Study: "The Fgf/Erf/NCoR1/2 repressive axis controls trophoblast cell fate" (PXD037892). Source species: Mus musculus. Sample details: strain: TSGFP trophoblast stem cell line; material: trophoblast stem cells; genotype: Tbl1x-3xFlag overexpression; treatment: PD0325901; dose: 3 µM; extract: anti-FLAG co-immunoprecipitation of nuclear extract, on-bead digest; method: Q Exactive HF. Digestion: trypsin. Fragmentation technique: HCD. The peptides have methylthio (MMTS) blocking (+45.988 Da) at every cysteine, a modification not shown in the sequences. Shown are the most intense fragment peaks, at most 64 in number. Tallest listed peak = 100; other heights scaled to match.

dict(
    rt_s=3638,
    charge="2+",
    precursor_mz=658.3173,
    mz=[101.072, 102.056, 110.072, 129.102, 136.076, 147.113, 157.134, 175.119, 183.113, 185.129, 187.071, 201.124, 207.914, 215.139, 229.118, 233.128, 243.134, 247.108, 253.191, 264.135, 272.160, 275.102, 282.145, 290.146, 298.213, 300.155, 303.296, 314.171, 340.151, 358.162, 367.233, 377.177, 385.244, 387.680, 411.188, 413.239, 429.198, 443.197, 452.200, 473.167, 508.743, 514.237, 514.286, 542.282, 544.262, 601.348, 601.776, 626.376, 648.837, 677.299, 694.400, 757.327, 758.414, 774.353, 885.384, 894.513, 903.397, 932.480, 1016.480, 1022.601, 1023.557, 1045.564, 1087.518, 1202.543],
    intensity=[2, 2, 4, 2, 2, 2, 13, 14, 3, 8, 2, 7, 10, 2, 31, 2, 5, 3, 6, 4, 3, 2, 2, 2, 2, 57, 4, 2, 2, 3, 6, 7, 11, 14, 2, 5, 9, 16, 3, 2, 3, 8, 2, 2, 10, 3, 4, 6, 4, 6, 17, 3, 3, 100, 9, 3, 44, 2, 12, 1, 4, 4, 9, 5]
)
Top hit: LDAIEPYHSDR
Est. probability: 0.99
Modified residues: none
Precursor mass error: -0.3 ppm
Cleavages seen: 10 of 10
Organism: Mus musculus
Observed mass: 1314.620 Da
Annotated peaks:
mz,ion
175.12,y(1) +R
290.15,y(2) +D
377.18,y(3) +S
514.24,y(4) +H
677.30,y(5) +Y
774.35,y(6) +P
387.68,y(6)++
903.40,y(7) +E
452.20,y(7)++
1016.48,y(8) +I
508.74,y(8)++
1087.52,y(9) +A
544.26,y(9)++
1202.54,y(10) +D
601.78,y(10)++
229.12,b(2) +LD
300.16,b(3) +A
413.24,b(4) +I
542.28,b(5) +E
757.33,y(6)-NH3
885.38,y(7)-H2O
443.20,y(7)-H2O++
282.15,b(3)-H2O
201.12,a(2)
272.16,a(3)
385.24,a(4)
514.29,a(5)
157.13,internal-AI-CO
185.13,internal-AI
187.07,internal-DA
215.14,internal-IE-CO
243.13,internal-IE
314.17,internal-AIE
429.20,internal-DAIE
102.06,E immonium
110.07,H immonium
136.08,Y immonium